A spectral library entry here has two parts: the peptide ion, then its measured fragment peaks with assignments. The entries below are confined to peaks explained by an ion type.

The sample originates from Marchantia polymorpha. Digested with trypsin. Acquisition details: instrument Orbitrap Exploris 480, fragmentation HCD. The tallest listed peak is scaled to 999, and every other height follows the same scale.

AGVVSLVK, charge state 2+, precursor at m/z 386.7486
129.0657=366 b2
129.1020=555 y1-H2O
130.0860=157 y1-NH3
147.1125=452 y1
157.0970=94 int. GV
169.0971=33 int. VS-H2O
171.1489=292 int. VV-CO
173.1285=72 int. SL-CO
183.1129=122 int. SL-H2O
187.1073=182 int. VS
199.1438=130 int. VV
200.1391=62 a3
201.1228=372 int. SL
228.1336=280 b3
228.1704=82 y2-H2O
246.1808=506 y2
256.1651=104 int. GVV
268.1648=39 int. VVS-H2O
282.1807=447 int. VSL-H2O
286.1760=99 int. VVS
300.1915=329 int. VSL
322.7207=39 y6(2+)
343.1960=61 int. GVVS
359.2646=218 y3
399.2593=163 int. VVSL
428.2873=82 y4-H2O
446.2962=916 y4
527.3539=49 y5-H2O
545.3667=999 y5
644.4309=239 y6
701.4542=623 y7
Reliability: 0.99

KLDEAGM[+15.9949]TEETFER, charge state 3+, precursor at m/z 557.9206
120.0803=186 imm. F
158.0919=175 y1-NH3
175.1187=499 y1
304.1605=169 y2
381.1761=104 b7(2+)
451.2286=313 y3
521.2156=197 y8-NH3(2+)
552.2773=565 y4
614.3140=559 b6
663.3063=138 y5-H2O
681.3193=999 y5
697.3495=132 b7-CH4SO
761.3478=187 b7
792.3464=185 y6-H2O
810.3581=323 y6
844.3837=128 b8-H2O
911.4063=345 y7
Reliability: 0.99